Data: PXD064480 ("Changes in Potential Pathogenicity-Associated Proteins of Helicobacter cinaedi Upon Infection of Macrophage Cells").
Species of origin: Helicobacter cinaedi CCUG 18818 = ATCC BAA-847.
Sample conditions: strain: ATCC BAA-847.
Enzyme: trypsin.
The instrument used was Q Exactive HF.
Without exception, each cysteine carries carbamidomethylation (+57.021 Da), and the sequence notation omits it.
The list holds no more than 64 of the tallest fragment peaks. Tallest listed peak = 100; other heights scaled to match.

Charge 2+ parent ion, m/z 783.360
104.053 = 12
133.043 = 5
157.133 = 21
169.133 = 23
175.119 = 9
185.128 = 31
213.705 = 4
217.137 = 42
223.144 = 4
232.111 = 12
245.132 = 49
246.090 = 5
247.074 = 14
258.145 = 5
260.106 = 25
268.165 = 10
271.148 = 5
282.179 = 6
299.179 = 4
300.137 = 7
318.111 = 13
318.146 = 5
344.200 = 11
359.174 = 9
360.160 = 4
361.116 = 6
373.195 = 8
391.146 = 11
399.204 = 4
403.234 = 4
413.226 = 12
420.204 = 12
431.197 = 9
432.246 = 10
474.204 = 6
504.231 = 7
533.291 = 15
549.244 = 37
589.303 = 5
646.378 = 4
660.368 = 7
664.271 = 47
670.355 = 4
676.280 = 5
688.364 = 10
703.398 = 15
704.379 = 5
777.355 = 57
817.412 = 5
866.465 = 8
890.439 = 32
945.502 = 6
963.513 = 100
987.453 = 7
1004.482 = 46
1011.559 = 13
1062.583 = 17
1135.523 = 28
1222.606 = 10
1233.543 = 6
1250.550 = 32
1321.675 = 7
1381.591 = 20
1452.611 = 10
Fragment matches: {"104.053": "immonium M", "157.133": "a2", "175.119": "y1", "185.128": "b2", "246.090": "internal-MN", "247.074": "internal-MD", "318.111": "internal-AMD", "359.174": "internal-MNL", "361.116": "internal-DMN", "420.204": "y3", "431.197": "b4", "474.204": "internal-DMNL", "549.244": "y4", "664.271": "y5", "676.280": "b6", "777.355": "y6", "890.439": "y7", "987.453": "y8-NH3", "1004.482": "y8", "1135.523": "y9", "1250.550": "y10", "1381.591": "y11"}
Sequence: IAMDMNLIDENMR - high
Mods: none
Elemental formula: C63H108N18O22S3
Intensity explained: 47%
Cleavages seen: 10 of 12
Organism: Helicobacter cinaedi
Order not shown by the fragments: I1-A2, N11-M12
Likely interfering peptide: IMVCVPYGLTGVEK, 2+, precursor 783.41. Ions: b2 245.132, b3 344.200, y4 432.246, b4 504.231, y5 533.291, y6 646.378, y7 703.398, y8 866.465, y9 963.513, y10 1062.583, y11 1222.606, y12 1321.675